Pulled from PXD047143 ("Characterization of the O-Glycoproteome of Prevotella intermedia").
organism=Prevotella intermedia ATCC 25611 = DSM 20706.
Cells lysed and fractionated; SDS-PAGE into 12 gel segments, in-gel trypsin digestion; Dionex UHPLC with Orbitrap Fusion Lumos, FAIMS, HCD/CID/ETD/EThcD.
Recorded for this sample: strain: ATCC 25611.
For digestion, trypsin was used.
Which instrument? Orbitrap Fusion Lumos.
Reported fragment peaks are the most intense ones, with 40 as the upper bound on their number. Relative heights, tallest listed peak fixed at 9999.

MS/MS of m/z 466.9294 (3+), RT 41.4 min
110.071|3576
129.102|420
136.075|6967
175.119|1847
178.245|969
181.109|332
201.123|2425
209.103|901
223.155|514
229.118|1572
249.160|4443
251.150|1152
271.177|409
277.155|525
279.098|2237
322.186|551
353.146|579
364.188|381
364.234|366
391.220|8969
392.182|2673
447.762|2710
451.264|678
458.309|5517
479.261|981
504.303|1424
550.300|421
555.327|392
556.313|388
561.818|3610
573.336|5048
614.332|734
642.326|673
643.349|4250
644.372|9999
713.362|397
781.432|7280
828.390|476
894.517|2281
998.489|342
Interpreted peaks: H immonium 110.071, Y immonium 136.075, y1 175.119, internal HA-CO 181.109, internal DI-CO 201.123, internal HA 209.103, internal LH-CO 223.155, internal DI 229.118, a2 249.160, internal LH 251.150, y2-NH3 271.177, b2 277.155, internal YD 279.098, internal LHA 322.186, a3 364.188, internal ILH 364.234, y7++ 391.220, b3 392.182, y8++ 447.762, y4 458.309, internal DILH 479.261, y9++ 504.303, y5-NH3 556.313, y10++ 561.818, y5 573.336, y11++ 643.349, y6 644.372, y7 781.432, y8 894.517, b9 998.489
Ranked matches:
1. IYDILHAN(+0.98)GIIR 0.99
Mods: deamidation on N8
Chemical formula: C64H103N17O18
Monoisotopic mass: 1397.7667 Da
Error: -0.2 ppm
Matched intensity: 94%
Backbone bonds with an ion: 10 of 11
Source protein: D-alanine--D-alanine ligase (ddl, A0A2M8TVZ4)
Location: 265-276
Residues whose order the peaks leave open: none